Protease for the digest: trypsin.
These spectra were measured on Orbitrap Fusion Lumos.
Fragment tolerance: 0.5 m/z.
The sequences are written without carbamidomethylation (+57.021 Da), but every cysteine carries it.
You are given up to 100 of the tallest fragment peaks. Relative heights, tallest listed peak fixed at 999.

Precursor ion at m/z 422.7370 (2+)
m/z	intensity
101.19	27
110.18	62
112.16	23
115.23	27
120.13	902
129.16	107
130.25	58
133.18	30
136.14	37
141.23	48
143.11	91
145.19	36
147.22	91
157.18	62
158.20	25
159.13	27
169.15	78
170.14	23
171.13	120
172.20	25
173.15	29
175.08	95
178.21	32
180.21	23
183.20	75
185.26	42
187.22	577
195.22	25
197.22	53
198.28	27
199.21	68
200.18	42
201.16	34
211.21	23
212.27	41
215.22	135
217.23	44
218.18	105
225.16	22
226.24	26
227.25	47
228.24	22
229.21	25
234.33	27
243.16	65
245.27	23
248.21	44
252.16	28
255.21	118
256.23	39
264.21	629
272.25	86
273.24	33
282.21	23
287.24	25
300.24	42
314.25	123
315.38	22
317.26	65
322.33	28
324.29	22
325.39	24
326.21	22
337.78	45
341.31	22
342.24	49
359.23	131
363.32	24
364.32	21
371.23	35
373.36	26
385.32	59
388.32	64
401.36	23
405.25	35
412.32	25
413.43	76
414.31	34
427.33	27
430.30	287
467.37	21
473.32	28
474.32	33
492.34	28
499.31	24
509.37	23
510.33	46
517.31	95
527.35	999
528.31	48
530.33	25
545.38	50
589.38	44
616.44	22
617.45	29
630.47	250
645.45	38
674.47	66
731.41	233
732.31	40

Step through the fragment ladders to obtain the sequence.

The precursor at m/z 422.7370, charge 2+, has a neutral mass of 843.459 Da.

The y-ion series, read from the C-terminus, with a start of 19.018 (water plus a proton):
y1 175.08: +156.06 = R
y2 272.25: +97.17 = P
y3 359.23: +86.98 = S
y4 430.30: +71.07 = A
y5 527.35: +97.05 = P
y6 674.47: +147.12 = F
y7 731.41: +56.94 = G
The last y ion falls 113.06 short of MH+, which corresponds to L/I

With a calculated mass of 843.460 Da, LGFPASPR is the matched peptide. Note that the steps do not separate L from I.

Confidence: very high, 99%
Peak assignments: 175.08 y1; 272.25 y2; 359.23 y3; 430.30 y4; 527.35 y5; 264.21 y5++; 674.47 y6; 731.41 y7; 171.13 b2; 157.18 y1-H2O; 342.24 y3-NH3; 412.32 y4-H2O; 509.37 y5-H2O; 510.33 y5-NH3; 300.24 b3-H2O; 143.11 a2; 255.21 y2-NH3 or y5-H2O++; 120.13 immonium F; 528.31 y5 isotope; 732.31 y7 isotope